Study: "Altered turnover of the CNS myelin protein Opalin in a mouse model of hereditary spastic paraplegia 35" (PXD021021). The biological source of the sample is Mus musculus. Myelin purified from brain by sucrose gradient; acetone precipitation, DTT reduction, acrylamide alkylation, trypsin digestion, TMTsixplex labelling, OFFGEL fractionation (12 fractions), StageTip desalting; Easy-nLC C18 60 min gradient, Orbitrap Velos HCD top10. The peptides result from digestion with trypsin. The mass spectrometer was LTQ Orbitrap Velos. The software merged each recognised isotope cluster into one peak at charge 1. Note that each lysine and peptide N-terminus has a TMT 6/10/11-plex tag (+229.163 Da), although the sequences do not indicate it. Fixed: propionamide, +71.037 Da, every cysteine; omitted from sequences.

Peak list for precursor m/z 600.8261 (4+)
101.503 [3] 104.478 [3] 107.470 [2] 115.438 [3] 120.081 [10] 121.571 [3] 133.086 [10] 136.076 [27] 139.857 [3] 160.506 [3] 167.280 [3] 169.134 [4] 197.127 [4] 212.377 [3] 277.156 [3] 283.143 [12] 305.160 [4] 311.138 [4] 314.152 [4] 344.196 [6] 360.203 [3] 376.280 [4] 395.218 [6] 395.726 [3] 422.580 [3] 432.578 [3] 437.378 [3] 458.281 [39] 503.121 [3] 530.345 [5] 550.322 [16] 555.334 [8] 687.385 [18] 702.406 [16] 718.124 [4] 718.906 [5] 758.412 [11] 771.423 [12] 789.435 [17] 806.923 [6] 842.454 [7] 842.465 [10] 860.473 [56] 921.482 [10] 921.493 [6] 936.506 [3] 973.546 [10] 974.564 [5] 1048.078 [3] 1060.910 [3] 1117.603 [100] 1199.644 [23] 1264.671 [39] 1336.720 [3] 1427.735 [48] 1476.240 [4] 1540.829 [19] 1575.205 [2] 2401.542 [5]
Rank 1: DIPFSAIYFPVYAHCK 0.99
PTMs: only the fixed ones
Error: -0.0 ppm
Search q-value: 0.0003
Protein match: Electrogenic aspartate/glutamate antiporter SLC25A12, mitochondrial (Slc25a12, Q8BH59)
Peak assignments:
* 376.280 = y1
* 550.322 = y2
* 687.385 = y3
* 344.196 = y3(2+)
* 758.412 = y4
* 921.482 = y5
* 1117.603 = y7
* 1264.671 = y8
* 1427.735 = y9
* 1540.829 = y10
* 458.281 = b2
* 555.334 = b3
* 702.406 = b4
* 789.435 = b5
* 860.473 = b6
* 771.423 = b5-H2O
* 842.465 = b6-H2O
* 169.134 = int PV-CO
* 197.127 = int PV
* 277.156 = int IY
* 283.143 = int YF-CO
* 311.138 = int YF
* 120.081 = immonium F
* 136.076 = immonium Y